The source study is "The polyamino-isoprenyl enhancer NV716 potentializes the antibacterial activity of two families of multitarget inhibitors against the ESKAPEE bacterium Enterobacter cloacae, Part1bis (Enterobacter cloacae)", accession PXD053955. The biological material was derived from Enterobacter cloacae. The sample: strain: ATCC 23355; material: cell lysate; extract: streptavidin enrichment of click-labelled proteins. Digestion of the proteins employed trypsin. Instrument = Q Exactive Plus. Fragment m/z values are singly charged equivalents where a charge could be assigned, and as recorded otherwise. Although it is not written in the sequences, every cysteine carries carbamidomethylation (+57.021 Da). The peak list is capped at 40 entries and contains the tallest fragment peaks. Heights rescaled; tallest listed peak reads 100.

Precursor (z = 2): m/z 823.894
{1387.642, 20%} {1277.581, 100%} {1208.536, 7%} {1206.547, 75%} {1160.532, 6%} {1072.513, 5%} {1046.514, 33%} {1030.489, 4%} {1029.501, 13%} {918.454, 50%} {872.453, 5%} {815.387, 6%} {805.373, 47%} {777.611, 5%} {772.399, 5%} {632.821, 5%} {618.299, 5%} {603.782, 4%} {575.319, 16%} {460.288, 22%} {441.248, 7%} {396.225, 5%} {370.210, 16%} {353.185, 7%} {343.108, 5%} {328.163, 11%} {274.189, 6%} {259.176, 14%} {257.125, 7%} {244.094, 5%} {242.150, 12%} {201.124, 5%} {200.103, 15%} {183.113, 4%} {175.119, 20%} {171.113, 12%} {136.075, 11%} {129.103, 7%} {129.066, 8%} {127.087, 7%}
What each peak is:
175.119	y1
274.189	y2
460.288	y4
575.319	y5
805.373	y7
918.454	y8
1046.514	y9
1206.547	y10
603.782	y10^2+
1277.581	y11
171.113	b2
242.150	b3
370.210	b4
441.248	b5
1029.501	y9-NH3
1387.642	y12-H2O
353.185	b4-NH3
815.387	p-NH3^2+
129.066	GA internal
200.103	AQ internal
257.125	GAQ internal
328.163	GAQA internal
Plausible peptides: {"LGAQACQLS[Formyl]DDSVVR": 0.90}
PTMs: formylation on S9; Precursor neutral mass: 1645.773 Da; Order not shown by the fragments: L1-G2, S9-D10, S12-V13